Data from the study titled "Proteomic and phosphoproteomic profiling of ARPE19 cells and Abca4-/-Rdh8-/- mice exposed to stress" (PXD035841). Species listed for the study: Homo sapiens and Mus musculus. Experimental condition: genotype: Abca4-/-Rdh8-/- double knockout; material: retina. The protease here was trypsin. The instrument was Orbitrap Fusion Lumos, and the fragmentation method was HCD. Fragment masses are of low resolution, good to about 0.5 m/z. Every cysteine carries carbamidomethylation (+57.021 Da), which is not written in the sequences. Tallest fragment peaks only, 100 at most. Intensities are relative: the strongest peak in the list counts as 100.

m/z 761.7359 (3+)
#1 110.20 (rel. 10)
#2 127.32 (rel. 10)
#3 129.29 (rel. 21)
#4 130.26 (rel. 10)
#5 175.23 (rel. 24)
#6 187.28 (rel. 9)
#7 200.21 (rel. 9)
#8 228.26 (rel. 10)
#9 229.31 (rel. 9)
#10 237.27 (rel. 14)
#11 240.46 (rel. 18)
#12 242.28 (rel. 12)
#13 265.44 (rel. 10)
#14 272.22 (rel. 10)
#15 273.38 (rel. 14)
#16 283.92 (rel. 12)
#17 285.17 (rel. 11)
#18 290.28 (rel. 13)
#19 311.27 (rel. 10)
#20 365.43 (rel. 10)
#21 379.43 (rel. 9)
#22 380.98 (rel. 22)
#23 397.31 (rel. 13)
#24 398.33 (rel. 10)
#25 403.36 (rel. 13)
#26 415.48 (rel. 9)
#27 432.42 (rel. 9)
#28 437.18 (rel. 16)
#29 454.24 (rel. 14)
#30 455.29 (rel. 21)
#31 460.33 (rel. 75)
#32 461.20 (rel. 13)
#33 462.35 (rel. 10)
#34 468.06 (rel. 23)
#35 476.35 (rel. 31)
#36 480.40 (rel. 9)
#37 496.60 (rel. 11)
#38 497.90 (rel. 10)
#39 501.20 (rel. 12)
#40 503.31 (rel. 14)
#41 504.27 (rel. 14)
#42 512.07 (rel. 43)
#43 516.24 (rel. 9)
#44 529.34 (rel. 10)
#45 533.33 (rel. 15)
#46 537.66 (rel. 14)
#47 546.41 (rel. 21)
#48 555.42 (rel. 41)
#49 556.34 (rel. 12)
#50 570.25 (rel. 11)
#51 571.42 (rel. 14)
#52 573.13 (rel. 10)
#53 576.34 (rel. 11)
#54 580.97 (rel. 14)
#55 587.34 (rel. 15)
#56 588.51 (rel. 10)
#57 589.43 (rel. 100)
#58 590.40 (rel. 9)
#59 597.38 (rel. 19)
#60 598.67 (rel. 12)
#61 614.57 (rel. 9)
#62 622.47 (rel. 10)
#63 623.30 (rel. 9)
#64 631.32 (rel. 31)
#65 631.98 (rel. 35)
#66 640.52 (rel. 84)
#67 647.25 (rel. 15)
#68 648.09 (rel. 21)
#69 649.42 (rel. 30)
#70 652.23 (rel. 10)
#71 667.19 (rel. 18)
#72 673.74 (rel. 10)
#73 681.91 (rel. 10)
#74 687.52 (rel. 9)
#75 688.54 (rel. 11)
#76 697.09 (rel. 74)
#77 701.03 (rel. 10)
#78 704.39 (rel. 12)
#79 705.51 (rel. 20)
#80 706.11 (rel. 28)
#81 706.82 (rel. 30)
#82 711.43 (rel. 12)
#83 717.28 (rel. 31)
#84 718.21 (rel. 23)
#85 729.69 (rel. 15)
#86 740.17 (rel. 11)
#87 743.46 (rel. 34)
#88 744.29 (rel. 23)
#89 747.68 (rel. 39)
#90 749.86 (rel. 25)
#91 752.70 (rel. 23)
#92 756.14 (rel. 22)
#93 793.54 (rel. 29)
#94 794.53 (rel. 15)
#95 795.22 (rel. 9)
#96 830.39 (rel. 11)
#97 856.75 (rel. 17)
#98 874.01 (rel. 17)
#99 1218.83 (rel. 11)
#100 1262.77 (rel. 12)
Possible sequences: {"IKHEDTNLASSTIIK(+43.01)EGIDR": 0.85}
Theoretical neutral mass: 2282.1866 Da
Matched intensity: 40%
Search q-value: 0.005
Precursor neutral mass: 2282.186 Da
Peak annotations:
589.43,y5
640.52,b12-H2O++
460.33,y4
697.09,b13-H2O++
512.07,b9++
555.42,b10++
743.46,y6-NH3
631.32,y11++
476.35,b8++
649.42,b12++
706.11,b13++
175.23,y1
380.98,y6++
756.14,p-H2O+++
667.19,y12++
403.36,y3
461.20,y4 M+1
290.28,y2
242.28,b2
272.22,y2-H2O
110.20,imm(H)
379.43,b3
590.40,y5 M+1